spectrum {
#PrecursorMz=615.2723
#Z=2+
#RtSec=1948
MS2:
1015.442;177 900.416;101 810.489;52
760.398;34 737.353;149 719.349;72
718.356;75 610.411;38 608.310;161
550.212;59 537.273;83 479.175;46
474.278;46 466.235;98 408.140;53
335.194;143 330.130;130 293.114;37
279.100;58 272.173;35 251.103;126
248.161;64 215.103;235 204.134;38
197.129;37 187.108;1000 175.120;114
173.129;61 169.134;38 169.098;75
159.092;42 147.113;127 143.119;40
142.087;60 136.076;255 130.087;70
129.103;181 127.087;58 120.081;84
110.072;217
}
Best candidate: DVDYEAAM(+15.99)ATK
Match confidence: almost certain
PTMs: oxidation on M8
Chemical formula: C51H80N12O21S
Monoisotopic mass: 1228.5282 Da
Matched intensity: 69%
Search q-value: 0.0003
Order not shown by the fragments: D1-V2, M8-A9
Interpreted peaks:
  129.103 y1-H2O
  130.087 y1-NH3
  136.076 immonium Y
  147.113 y1
  187.108 a2
  215.103 b2
  248.161 y2
  251.103 internal DY-CO
  279.100 internal DY
  293.114 internal YE
  330.130 b3
  408.140 internal DYE
  466.235 y4
  479.175 internal DYEA
  537.273 y5
  608.310 y6
  737.353 y7
  900.416 y8
  1015.442 y9

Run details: enzyme=trypsin. Precursors were fragmented using HCD.